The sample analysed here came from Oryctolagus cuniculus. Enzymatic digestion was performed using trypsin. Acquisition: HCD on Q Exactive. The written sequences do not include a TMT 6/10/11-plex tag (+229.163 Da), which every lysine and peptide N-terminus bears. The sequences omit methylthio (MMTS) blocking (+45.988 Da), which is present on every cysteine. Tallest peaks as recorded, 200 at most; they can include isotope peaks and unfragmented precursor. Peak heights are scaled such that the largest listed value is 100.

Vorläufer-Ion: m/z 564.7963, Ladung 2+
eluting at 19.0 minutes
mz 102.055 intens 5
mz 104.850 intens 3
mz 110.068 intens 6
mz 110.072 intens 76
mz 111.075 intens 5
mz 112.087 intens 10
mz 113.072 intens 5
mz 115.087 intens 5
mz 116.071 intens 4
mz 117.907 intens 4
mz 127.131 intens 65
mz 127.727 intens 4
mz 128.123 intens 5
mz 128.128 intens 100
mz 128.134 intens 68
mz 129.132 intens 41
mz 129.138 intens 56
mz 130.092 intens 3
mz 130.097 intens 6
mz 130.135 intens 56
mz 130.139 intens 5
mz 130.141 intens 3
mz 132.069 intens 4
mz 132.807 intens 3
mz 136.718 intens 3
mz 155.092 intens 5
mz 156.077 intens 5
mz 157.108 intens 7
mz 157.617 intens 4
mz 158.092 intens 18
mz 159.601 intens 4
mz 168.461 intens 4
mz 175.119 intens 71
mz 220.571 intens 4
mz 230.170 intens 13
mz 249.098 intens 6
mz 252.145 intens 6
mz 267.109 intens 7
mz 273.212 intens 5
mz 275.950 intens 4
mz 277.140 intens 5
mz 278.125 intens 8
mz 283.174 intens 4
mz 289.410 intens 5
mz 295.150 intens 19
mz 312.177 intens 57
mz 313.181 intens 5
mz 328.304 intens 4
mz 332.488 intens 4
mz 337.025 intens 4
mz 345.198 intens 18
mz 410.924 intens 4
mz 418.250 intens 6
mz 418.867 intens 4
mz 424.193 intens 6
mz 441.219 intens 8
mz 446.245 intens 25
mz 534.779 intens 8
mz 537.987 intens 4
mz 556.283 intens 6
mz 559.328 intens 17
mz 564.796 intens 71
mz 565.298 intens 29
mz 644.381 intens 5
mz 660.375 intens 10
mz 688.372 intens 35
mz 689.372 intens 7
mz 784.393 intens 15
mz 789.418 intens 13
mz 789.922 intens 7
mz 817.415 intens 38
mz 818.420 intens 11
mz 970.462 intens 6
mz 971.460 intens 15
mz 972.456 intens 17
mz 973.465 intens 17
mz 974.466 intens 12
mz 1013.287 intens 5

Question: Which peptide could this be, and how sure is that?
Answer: DTIEEHR - 0.99

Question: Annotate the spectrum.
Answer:
175.119 → y1 +R
312.177 → y2 +H
441.219 → y3 +E
784.393 → y6 +TIE
345.198 → b1 +D
446.245 → b2 +T
559.328 → b3 +I
688.372 → b4 +E
817.415 → b5 +E
157.108 → y1-H2O
158.092 → y1-NH3
295.150 → y2-NH3
424.193 → y3-NH3
418.250 → a2
660.375 → a4
789.418 → a5
556.283 → parent-NH3(2+)
564.796 → parent(2+)
249.098 → internal EH-H2O
267.109 → internal EH
102.055 → imm(E)
110.072 → imm(H)
112.087 → imm(R-NH3)
230.170 → cleaved tag
127.131 → reporter ion
128.123 → reporter ion
128.128 → reporter ion
128.134 → reporter ion
129.132 → reporter ion
129.138 → reporter ion
130.135 → reporter ion
130.139 → reporter ion
130.141 → reporter ion
111.075 → imm(H) iso1
313.181 → y2 iso1
565.298 → parent(2+) iso1
689.372 → b4 iso1
818.420 → b5 iso1

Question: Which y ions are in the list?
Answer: y1, y2, y3 and y6.

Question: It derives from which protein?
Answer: Tryptophan--tRNA ligase, cytoplasmic (WARS1, P23612), residues 386 to 392.